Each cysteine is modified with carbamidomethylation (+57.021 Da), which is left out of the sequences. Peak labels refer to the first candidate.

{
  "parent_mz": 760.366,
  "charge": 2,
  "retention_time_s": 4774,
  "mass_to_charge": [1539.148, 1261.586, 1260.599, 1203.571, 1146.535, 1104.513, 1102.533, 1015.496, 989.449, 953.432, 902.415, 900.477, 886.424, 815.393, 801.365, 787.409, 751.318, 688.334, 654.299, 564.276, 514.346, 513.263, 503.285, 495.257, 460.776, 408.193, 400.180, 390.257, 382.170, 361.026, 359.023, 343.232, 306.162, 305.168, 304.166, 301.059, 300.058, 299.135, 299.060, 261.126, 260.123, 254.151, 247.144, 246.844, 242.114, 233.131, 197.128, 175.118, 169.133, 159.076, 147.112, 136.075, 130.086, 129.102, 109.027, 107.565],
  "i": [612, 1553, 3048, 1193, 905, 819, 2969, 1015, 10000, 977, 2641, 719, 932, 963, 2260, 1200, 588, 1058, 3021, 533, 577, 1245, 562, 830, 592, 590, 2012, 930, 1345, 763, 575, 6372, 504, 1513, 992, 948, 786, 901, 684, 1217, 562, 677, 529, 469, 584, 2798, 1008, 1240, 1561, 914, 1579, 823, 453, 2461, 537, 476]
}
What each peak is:
- 175.118: y1 +R
- 306.162: y2 +M
- 654.299: y5 +GYQ
- 801.365: y6 +F
- 902.415: y7 +T
- 989.449: y8 +S
- 1102.533: y9 +I
- 1203.571: y10 +T
- 1260.599: y11 +G
- 159.076: b2 +TG
- 260.123: b3 +T
- 242.114: b3-H2O
- 299.135: b4-H2O
- 400.180: b5-H2O
- 513.263: b6-H2O
- 136.075: Imm-Y
Candidate: TGTGTISTFGYQMR 99%
Modifications: none
Formula: C65H102N18O22S
Monoisotopic mass: 1518.7137 Da
Explained intensity: 44%
Protein match: Thymidylate synthase (thyA, A0ABM5LY70)
Position in protein: 22-35

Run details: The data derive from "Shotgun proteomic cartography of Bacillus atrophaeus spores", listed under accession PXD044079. Sampled organism(s): Bacillus atrophaeus ATCC 9372. Experimental condition: strain: ATCC 9372; material: spores; extract: SDS-PAGE single band, trypsin digest. Digestion enzyme: trypsin. The instrument was Q Exactive HF.